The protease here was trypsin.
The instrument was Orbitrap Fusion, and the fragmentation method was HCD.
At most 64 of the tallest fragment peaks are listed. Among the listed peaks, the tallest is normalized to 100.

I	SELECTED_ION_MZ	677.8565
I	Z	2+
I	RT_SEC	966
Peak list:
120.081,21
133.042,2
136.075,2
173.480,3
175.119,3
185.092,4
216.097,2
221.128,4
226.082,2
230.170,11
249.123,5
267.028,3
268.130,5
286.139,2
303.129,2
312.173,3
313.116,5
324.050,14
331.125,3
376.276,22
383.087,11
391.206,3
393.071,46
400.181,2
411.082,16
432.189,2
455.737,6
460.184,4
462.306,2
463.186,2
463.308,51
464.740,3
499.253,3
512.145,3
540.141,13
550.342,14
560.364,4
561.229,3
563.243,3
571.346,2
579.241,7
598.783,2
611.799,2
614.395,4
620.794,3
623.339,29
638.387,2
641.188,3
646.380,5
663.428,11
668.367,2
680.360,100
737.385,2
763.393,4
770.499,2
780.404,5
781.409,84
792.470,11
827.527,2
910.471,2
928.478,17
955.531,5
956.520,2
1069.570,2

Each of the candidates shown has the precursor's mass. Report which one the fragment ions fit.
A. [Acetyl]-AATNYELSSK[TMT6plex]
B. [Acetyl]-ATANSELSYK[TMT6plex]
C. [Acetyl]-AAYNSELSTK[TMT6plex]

Choice A, [Acetyl]-AATNYELSSK[TMT6plex]. Matched ions (b and y): 11 for A, 5 for B and 2 for C.

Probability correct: 99%
Ions assigned:
  136.08 imm. Y
  185.09 b2
  230.17 tag ion
  268.13 b3-H2O
  286.14 b3
  376.28 y1
  400.18 b4
  463.31 y2
  550.34 y3
  563.24 b5
  663.43 y4
  792.47 y5
  955.53 y6
  1069.57 y7